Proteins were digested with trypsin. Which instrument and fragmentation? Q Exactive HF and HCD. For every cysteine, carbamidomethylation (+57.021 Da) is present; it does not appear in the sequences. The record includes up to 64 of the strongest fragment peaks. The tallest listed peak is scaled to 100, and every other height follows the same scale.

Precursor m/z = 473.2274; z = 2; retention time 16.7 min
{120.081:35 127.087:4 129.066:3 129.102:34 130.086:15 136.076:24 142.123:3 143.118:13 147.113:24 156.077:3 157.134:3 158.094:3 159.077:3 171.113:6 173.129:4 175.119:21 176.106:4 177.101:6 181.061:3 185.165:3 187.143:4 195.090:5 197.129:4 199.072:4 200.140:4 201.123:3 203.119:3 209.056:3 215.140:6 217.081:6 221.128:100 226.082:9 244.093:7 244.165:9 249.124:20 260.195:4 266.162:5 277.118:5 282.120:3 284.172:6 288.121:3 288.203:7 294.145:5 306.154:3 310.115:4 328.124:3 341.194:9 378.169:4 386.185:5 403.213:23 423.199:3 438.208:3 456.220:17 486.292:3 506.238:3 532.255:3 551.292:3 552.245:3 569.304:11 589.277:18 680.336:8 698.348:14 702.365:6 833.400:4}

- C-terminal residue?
  That is arginine (R).

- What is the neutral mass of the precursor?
  The calculation (m/z − 1.00728) × 2 returns 944.440 Da.

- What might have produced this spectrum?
  ENLGEPMR
ID confidence: near certain, 99%

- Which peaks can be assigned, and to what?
  y1+ (175.119), y3+ (403.213), y4+ (532.255), y5+ (589.277), y6+ (702.365), b2+ (244.093), y1-NH3+ (158.094), y3-NH3+ (386.185), b2-H2O+ (226.082)